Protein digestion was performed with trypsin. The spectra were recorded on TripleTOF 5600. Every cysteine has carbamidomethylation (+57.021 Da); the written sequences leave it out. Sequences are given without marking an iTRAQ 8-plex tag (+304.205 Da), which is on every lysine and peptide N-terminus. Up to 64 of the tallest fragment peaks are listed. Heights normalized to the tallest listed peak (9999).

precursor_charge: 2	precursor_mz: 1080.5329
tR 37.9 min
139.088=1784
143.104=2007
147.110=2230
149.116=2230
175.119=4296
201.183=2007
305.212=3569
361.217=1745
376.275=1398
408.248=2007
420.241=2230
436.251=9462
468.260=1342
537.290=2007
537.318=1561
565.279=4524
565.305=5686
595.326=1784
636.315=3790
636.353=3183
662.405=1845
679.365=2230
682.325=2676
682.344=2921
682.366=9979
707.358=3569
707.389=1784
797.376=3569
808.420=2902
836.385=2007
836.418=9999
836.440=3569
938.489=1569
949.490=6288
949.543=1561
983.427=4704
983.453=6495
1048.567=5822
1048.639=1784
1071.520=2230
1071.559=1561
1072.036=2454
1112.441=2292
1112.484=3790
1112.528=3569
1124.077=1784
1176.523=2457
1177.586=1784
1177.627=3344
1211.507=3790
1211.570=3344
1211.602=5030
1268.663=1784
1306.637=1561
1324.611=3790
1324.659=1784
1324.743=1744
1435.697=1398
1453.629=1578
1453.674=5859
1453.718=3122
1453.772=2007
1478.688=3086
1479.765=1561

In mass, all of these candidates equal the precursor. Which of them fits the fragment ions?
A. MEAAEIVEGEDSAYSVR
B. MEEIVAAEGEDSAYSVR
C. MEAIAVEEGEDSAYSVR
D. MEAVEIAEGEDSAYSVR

A, namely MEAAEIVEGEDSAYSVR.

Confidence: 99%
Peak assignments: y(1) 175.119; tag ion 305.212; y(3) 361.217; b(1) 436.251; a(2) 537.290; b(2) 565.305; y(5) 595.326; y(6) 682.344; b(4) 707.358; y(7) 797.376; a(5) 808.420; b(5) 836.418; b(6) 949.490; y(9) 983.453; b(7) 1048.567; parent-H2O++ 1071.520; y(10) 1112.484; b(8) 1177.627; y(11) 1211.570; y(12)-H2O 1306.637; y(12) 1324.659; y(13)-H2O 1435.697; y(13) 1453.674; b(11) 1478.688